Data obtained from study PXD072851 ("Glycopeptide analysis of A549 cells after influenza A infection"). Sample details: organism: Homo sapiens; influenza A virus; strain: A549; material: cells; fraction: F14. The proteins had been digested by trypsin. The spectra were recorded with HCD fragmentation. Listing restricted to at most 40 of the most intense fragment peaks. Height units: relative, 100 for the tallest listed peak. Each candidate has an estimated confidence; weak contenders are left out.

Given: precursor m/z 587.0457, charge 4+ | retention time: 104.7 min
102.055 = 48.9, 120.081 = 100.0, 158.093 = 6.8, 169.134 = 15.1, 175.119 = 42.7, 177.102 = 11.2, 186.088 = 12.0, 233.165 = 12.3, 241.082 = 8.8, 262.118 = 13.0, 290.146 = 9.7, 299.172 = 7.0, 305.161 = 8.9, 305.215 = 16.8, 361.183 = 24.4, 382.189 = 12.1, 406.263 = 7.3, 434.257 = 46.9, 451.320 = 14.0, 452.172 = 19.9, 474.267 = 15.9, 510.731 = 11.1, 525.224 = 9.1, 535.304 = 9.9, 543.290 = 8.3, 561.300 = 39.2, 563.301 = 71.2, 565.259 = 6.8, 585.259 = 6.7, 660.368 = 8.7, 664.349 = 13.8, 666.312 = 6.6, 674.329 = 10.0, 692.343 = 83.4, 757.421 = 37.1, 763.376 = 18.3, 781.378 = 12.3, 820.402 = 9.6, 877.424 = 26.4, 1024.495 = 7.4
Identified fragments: y(1) at 175.119, y(2) at 290.146, y(3) at 361.183, y(4) at 474.267, y(5) at 561.300, y(6) at 660.368, y(7) at 757.421, b(1) at 434.257, b(2) at 563.301, b(3) at 692.343, b(4) at 763.376, b(5) at 820.402, b(6) at 877.424, b(7) at 1024.495, y(1)-NH3 at 158.093, y(5)-H2O at 543.290, b(3)-H2O at 674.329, a(1) at 406.263, a(2) at 535.304, a(3) at 664.349, internal AN at 186.088, internal GGF at 262.118, internal IAN at 299.172, internal ANLE[+23.9581] at 452.172, Imm-E at 102.055, Imm-F at 120.081, cleaved tag at 305.215
Candidates, best first:
1) [+304.2071]-EEEAGGFIANLEPVSLADR, carrying an aluminium ion in place of three protons (+23.958 Da) at an undetermined site | high
Organism: Homo sapiens
Neutral mass: 2344.154 Da